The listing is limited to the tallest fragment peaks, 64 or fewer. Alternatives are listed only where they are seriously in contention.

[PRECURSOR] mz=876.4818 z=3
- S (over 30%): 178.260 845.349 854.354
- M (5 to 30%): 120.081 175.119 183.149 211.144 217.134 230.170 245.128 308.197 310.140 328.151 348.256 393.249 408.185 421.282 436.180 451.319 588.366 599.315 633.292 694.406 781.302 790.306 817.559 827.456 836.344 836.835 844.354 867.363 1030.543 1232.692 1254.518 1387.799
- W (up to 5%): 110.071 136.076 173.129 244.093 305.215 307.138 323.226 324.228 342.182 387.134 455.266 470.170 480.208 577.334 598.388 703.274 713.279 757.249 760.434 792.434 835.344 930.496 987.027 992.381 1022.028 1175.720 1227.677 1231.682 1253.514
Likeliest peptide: FPPLISINENDPDLMNPIK(tmtpro)R
Reliability: high, 99%
Calculated monoisotopic mass: 2626.4113 Da
Backbone bonds with an ion: 10 of 19
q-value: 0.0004
Measured neutral mass: 2626.424 Da
Peak assignments: 120.08 -> F immonium; 175.12 -> y1; 217.13 -> a2; 245.13 -> b2; 305.22 -> intact tag; 308.20 -> int PPL; 324.23 -> int PLI; 342.18 -> b3; 421.28 -> int PPLI; 455.27 -> b4; 588.37 -> y7²⁺; 694.41 -> y9²⁺; 817.56 -> y4; 827.46 -> y19³⁺; 987.03 -> y14²⁺; 1022.03 -> y15-NH3²⁺; 1030.54 -> y15²⁺; 1175.72 -> y7; 1231.68 -> y19-H2O²⁺; 1387.80 -> y9

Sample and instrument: Sample source (organism): Mus musculus. Experimental condition: material: heart. Digestion: trypsin. Peptides were fragmented with HCD and the spectra were recorded on Orbitrap Fusion Lumos.